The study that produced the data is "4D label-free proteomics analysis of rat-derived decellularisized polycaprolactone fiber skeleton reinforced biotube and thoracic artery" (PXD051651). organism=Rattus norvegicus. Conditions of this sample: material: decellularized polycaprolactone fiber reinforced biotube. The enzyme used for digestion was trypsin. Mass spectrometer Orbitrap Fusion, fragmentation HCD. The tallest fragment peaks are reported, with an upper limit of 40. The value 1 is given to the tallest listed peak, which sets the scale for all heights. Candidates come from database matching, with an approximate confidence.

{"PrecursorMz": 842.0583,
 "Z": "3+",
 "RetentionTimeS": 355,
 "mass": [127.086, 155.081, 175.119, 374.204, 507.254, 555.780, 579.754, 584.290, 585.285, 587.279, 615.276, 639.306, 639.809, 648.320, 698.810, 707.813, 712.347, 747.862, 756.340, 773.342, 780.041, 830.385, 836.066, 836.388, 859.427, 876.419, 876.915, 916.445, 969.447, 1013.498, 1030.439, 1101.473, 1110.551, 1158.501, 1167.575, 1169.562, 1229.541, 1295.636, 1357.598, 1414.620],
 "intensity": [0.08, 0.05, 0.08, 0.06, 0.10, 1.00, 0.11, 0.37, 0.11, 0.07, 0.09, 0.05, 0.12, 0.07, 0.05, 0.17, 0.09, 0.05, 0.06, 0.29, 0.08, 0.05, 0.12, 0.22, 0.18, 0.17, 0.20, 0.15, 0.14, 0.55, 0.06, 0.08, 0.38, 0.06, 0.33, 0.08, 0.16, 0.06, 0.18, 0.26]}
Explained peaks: 555.780 [y11^2]; 1013.498 [y10]; 1110.551 [y11]; 584.290 [y12^2]; 1167.575 [y12]; 773.342 [b8]; 1414.620 [b16]; 836.388 [precursor-NH3^3]; 876.915 [y19^2 M+1]; 859.427 [y8]; 1357.598 [b15]; 876.419 [y19^2]; 707.813 [b16^2]; 1229.541 [b14]; 916.445 [y9]; 969.447 [y21^2]; 639.809 [y13-NH3^2]; 836.066 [precursor-H2O^3]; 579.754 [b13^2]; 507.254 [y10^2]; 615.276 [b14^2]; 712.347 [y15^2]; 780.041 [y25^3]; 1101.473 [b12]; 175.119 [y1]; 1169.562 [y25^2]; 127.086 [internal-GP-CO]; 587.279 [b6]; 648.320 [y13^2]; 1158.501 [b13]; 756.340 [b17^2]; 1295.636 [y13]; 1030.439 [b11]; 155.081 [internal-GP]; 698.810 [b16-H2O^2]; 747.862 [y16^2]
Leading candidate: GETGNKGEP(+15.99)GSAGAQGPPGPSGEEGKR (confidence 70%)
Neutral mass: 2523.153 Da